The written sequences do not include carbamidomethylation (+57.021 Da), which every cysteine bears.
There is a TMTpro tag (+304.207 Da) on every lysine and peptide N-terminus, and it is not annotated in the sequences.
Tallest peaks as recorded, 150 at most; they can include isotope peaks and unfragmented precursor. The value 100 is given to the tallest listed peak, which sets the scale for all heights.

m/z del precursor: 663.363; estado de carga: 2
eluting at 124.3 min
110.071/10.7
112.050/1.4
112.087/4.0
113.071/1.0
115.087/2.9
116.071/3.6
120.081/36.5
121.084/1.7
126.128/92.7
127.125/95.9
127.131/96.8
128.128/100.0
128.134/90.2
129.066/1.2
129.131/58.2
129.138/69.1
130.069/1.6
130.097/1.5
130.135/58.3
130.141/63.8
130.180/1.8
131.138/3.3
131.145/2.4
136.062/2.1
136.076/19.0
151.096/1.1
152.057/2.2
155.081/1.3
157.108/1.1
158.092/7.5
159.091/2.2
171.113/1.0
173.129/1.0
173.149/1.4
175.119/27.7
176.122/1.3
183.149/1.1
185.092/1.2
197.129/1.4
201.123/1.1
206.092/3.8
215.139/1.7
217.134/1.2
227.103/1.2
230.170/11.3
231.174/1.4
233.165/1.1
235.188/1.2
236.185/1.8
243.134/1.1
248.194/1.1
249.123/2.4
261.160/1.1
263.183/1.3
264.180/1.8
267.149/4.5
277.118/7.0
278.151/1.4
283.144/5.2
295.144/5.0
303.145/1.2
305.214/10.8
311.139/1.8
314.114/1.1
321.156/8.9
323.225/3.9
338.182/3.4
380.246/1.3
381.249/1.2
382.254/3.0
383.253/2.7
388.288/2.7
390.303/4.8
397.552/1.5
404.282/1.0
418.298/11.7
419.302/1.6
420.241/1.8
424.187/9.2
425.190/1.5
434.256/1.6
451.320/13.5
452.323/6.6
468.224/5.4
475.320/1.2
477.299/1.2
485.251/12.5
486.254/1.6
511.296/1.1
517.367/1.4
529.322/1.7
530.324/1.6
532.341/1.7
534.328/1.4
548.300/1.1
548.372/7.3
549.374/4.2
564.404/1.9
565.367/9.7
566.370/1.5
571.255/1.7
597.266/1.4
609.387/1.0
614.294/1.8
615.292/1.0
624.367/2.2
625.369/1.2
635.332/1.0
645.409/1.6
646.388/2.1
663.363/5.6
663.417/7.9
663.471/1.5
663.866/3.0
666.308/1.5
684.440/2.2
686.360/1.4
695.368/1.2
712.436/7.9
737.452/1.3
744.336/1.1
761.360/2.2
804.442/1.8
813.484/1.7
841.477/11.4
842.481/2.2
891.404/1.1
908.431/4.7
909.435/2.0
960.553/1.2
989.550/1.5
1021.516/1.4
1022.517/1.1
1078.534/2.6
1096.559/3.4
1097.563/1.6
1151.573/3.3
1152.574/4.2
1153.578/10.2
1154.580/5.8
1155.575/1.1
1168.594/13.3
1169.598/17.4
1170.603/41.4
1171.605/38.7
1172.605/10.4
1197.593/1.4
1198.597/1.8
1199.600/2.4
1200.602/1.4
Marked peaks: 175.119 [y1+ +R], 338.182 [y2+ +Y], 485.251 [y3+ +F], 614.294 [y4+ +E], 761.360 [y5+ +F], 908.431 [y6+ +F], 418.298 [b1+ +L], 565.367 [b2+ +F], 712.436 [b3+ +F], 841.477 [b4+ +E], 157.108 [y1-H2O+], 158.092 [y1-NH3+], 321.156 [y2-NH3+], 468.224 [y3-NH3+], 597.266 [y4-NH3+], 744.336 [y5-NH3+], 891.404 [y6-NH3+], 390.303 [a1+], 684.440 [a3+], 813.484 [a4+], 663.363 [prec++], 424.187 [FFE internal], 571.255 [FFEF internal], 112.087 [imm(R-NH3)], 120.081 [imm(F)], 136.076 [imm(Y)], 305.214 [cleaved tag], 126.128 [tag reporter], 127.125 [tag reporter], 127.131 [tag reporter], 128.128 [tag reporter], 128.134 [tag reporter], 129.131 [tag reporter], 129.138 [tag reporter], 130.135 [tag reporter], 130.141 [tag reporter], 131.138 [tag reporter], 131.145 [tag reporter], 121.084 [imm(F) isotope], 176.122 [y1+ isotope], 419.302 [b1+ isotope], 425.190 [FFE internal isotope], 486.254 [y3+ isotope], 566.370 [b2+ isotope], 615.292 [y4+ isotope], 663.866 [prec++ isotope], 842.481 [b4+ isotope], 909.435 [y6+ isotope]
Possible peptides:
1) LFFEFYR (confident)
Molecular formula: C61[13C]7H93N11[15N]2O14
Theoretical neutral mass: 1324.7140 Da
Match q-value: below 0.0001
Species: Homo sapiens
Order not fixed by the main ion series: none

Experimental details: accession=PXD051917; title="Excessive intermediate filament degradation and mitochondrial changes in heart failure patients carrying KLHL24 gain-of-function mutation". The sample was taken from Homo sapiens. The digestion used trypsin. MS/MS on Orbitrap Exploris 480, fragmentation by HCD.